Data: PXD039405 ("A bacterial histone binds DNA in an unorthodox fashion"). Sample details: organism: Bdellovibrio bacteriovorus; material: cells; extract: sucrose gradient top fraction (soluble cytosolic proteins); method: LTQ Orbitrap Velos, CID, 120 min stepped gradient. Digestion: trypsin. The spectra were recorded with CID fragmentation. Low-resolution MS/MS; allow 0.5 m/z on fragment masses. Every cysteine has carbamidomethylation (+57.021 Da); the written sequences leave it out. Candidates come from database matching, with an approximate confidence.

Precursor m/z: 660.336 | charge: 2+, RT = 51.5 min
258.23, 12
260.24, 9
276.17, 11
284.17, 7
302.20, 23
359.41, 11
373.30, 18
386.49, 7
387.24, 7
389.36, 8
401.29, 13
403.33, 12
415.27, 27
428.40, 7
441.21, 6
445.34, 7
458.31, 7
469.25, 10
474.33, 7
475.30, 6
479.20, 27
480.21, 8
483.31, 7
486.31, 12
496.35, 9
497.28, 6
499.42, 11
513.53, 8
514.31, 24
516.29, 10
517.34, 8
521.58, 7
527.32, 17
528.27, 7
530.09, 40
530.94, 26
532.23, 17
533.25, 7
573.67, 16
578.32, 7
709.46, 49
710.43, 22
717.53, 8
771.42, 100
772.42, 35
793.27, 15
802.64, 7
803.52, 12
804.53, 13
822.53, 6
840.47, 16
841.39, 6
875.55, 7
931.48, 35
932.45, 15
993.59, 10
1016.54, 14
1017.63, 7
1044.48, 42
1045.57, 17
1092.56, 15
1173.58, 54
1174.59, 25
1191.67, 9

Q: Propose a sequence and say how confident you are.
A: {"ARVTVEDCLEK": 0.99}

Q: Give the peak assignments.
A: [(258.23, "y2-18"), (276.17, "y2"), (389.36, "y3"), (428.40, "b4"), (527.32, "b5"), (528.27, "b5 iso1"), (532.23, "y4-17"), (533.25, "y4-17 iso1"), (771.42, "b7"), (772.42, "b7 iso1"), (793.27, "y6"), (931.48, "b8"), (932.45, "b8 iso1"), (993.59, "y8"), (1016.54, "a9"), (1044.48, "b9"), (1045.57, "b9 iso1"), (1092.56, "y9"), (1173.58, "b10"), (1174.59, "b10 iso1")]

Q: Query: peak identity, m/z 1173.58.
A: The annotation at m/z 1173.58 is b10, which stands for the first 10 residues (ARVTVEDCLE), charge 1+.

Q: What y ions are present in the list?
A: y2, y3, y6, y8 and y9.

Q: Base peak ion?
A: The ion observed at m/z 771.42 is b7. It represents the first 7 residues (ARVTVED), charge 1+.

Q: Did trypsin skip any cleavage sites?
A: Total missed: 1 (after R2).